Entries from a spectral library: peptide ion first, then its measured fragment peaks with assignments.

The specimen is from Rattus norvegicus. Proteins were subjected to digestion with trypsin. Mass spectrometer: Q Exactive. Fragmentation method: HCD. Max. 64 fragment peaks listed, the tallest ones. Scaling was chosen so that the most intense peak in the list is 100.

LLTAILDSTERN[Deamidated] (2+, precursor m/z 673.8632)
<pre>
147.11, 46;
173.09, 7;
173.13, 8;
175.09, 6;
175.12, 11;
199.11, 14;
199.18, 25 = a2;
201.12, 7;
205.10, 17;
213.04, 5;
216.08, 7;
222.09, 10;
226.15, 13;
227.05, 6;
227.10, 15;
227.18, 14 = b2;
244.17, 100;
247.09, 12;
248.16, 5;
250.08, 5;
258.05, 9;
260.20, 32;
268.17, 5;
273.16, 7;
275.08, 45;
286.17, 5;
297.05, 5;
308.07, 7;
310.21, 7 = b3-H2O;
314.08, 19;
318.18, 87;
357.25, 5;
358.12, 5;
373.28, 6;
381.25, 9 = b4-H2O;
390.20, 5;
399.26, 7 = b4;
422.12, 6;
430.30, 32;
431.26, 6;
521.25, 5;
561.34, 21;
575.77, 8;
607.27, 14 = y5;
616.28, 5;
665.29, 7;
708.41, 29;
716.39, 5;
722.30, 15 = y6;
835.38, 28 = y7;
837.45, 23;
845.43, 6;
879.47, 5;
906.47, 9;
924.48, 50;
948.46, 13 = y8;
1005.52, 5;
1007.52, 27;
1019.50, 10 = y9;
1071.52, 20;
1120.55, 28 = y10;
1177.53, 5;
1241.52, 8;
1242.54, 6
</pre>
How sure: 98%

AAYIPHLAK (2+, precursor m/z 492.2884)
<pre>
141.07, 5;
141.10, 4;
143.08, 14 = b2;
144.08, 24;
147.11, 25 = y1;
158.09, 6;
159.08, 6;
159.09, 15;
166.06, 7;
169.13, 5;
170.06, 5;
171.09, 6;
173.13, 4;
175.12, 21;
182.06, 5;
185.16, 5;
191.12, 5;
193.10, 5;
195.09, 5;
197.13, 5;
201.12, 7 = y2-NH3;
207.11, 8;
218.15, 7 = y2;
219.08, 5;
219.11, 6;
235.12, 46;
240.13, 5;
249.16, 28;
251.15, 9;
257.16, 5;
258.15, 11;
261.13, 14;
272.17, 6;
275.17, 10;
277.15, 5;
294.18, 5;
300.81, 5;
301.13, 5;
306.14, 34 = b3;
331.24, 16 = y3;
348.20, 17 = int IPH;
350.18, 12;
416.26, 5;
419.24, 14 = b8^2;
446.21, 4;
458.30, 6;
460.26, 4;
468.29, 12 = y4;
512.22, 7;
543.26, 4;
565.35, 100 = y5;
624.34, 6;
670.32, 4;
674.35, 7;
678.32, 9;
678.44, 12 = y6;
681.35, 6;
698.30, 10;
720.37, 5;
787.43, 7;
796.38, 7;
841.49, 13 = y7;
842.44, 13;
846.48, 7
</pre>
How sure: 99%

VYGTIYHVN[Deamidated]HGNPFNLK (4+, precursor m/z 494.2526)
<pre>
147.11, 39 = y1;
159.08, 11 = int GT;
159.09, 7;
169.13, 7;
173.13, 34;
175.12, 12;
183.15, 7;
187.14, 27 = int TI-CO;
193.10, 12 = int YG-CO;
199.18, 11;
201.12, 34;
209.14, 13 = int HV-CO;
215.14, 8 = int TI;
217.13, 10;
221.09, 22 = int YG;
226.16, 9;
235.14, 100 = a2;
237.14, 16 = int HV;
249.16, 11;
254.15, 33 = int GTI-H2O;
260.20, 33 = y2;
263.14, 12 = b2;
272.16, 8 = int GTI;
273.14, 11 = int YH-CO;
300.82, 8;
301.13, 45 = int YH;
304.13, 14 = int YGT-H2O;
322.14, 19 = int YGT;
334.15, 8;
352.16, 13 = int HVN[Deamidated];
359.17, 25 = int NPF;
374.24, 16 = y3;
389.22, 7;
400.20, 16 = int YHV;
414.21, 15 = int IYH;
437.26, 19;
463.75, 9 = y8^2;
472.26, 7 = int PFNL;
515.22, 8 = int YHVN[Deamidated];
572.28, 8 = b15^3;
601.34, 7 = y5-NH3;
618.36, 51 = y5;
639.32, 16 = y11^2;
650.40, 9;
671.34, 7;
712.35, 9 = y12-NH3^2;
720.86, 13 = y12^2;
721.35, 8;
732.40, 12 = y6;
749.46, 9;
758.34, 14;
776.46, 8;
786.38, 7;
789.42, 32 = y7;
800.45, 8;
823.35, 7;
856.93, 7;
873.50, 11;
926.49, 22 = y8;
1041.52, 32 = y9;
1042.51, 17;
1043.52, 8;
1094.50, 7;
1140.58, 19 = y10
</pre>
How sure: 99%

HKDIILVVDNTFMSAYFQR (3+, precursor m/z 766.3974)
<pre>
147.11, 11;
169.13, 6;
171.15, 7;
173.13, 6;
175.12, 23 = y1;
183.15, 12;
185.17, 16 = int LV-CO;
187.14, 15;
198.09, 7 = int NT-H2O;
199.18, 10 = int II-CO;
201.12, 9 = int DI-CO;
203.12, 6;
213.16, 14 = int LV;
215.10, 8 = int VD;
215.14, 8;
216.10, 8 = int NT;
221.13, 9;
226.12, 7;
227.18, 12 = int II;
229.12, 6 = int DI;
249.16, 17;
251.12, 6;
260.20, 7;
266.16, 12 = b2;
277.15, 8;
286.15, 7 = y2-NH3;
300.80, 18;
303.18, 8 = y2;
313.11, 10 = int DNT-H2O;
331.12, 7 = int DNT;
339.72, 7;
342.20, 8 = int DII;
381.19, 9 = b3;
410.26, 7 = b7^2;
433.22, 6 = y3-NH3;
450.24, 16 = y3;
455.29, 7 = int DIIL;
494.27, 12 = b4;
593.34, 6;
607.36, 27 = b5;
613.31, 32 = y4;
677.36, 8;
684.35, 37 = y5;
706.42, 17;
720.44, 31 = b6;
771.38, 98 = y6;
791.50, 6;
819.51, 49 = b7;
885.37, 8;
902.42, 100 = y7;
918.58, 17 = b8;
919.57, 6;
1033.58, 8;
1049.49, 86 = y8;
1150.53, 16 = y9;
1154.57, 8;
1247.54, 10 = y10-NH3;
1264.58, 16 = y10;
1265.57, 10;
1361.58, 7 = y11-H2O;
1362.57, 12 = y11-NH3;
1379.60, 25 = y11;
1478.69, 8 = y12;
1479.66, 7
</pre>
How sure: 99%